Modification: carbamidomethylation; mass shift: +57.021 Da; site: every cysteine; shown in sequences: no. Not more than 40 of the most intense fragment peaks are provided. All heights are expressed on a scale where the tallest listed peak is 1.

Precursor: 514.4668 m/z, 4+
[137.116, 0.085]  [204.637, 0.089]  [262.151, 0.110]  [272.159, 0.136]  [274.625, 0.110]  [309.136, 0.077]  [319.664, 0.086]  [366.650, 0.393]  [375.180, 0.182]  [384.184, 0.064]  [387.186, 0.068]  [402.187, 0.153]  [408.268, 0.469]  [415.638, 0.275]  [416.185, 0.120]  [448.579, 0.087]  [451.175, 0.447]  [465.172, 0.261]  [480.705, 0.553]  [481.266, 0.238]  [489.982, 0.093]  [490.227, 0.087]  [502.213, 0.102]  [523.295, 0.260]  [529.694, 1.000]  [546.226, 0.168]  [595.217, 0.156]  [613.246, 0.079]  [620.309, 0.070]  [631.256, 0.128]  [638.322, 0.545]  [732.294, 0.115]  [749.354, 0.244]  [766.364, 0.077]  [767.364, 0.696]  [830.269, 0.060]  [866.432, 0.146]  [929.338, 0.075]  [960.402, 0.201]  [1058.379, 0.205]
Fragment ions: y1-H2O = 137.116; y3++ = 204.637; y4++ = 262.151; b4++ = 274.625; b5-H3PO4++ = 309.136; y5++ = 319.664; b6-H3PO4++ = 366.650; y6-H2O++ = 375.180; y6++ = 384.184; y3 = 408.268; b6++ = 415.638; b7++ = 465.172; b8-H3PO4++ = 480.705; y4 = 523.295; b8++ = 529.694; b9-H3PO4++ = 546.226; b9++ = 595.217; y5-H2O = 620.309; y5 = 638.322; b6-H3PO4 = 732.294; y6-H2O = 749.354; y6 = 767.364; b6 = 830.269; y7 = 866.432; b7 = 929.338; b8-H3PO4 = 960.402; b8 = 1058.379
Match: HR(+10.01)EDS(+79.97)DVEMVEDDSR(+10.01)K(+8.01) (prob. 99%)
Mods: a heavy SILAC label on R2, phosphorylation on S5, a heavy SILAC label on R15 and a heavy SILAC label on K16 | Elemental formula: C58[13C]18H124N15[15N]10O36PS | Calculated mass: 2053.8407 Da | Mass error: -1.2 ppm | Taxon: Homo sapiens | Measured neutral mass: 2053.838 Da

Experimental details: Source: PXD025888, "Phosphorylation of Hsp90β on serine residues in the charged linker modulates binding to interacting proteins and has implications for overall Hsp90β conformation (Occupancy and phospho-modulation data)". Material from Homo sapiens was analysed. MS/MS acquired on Orbitrap Fusion.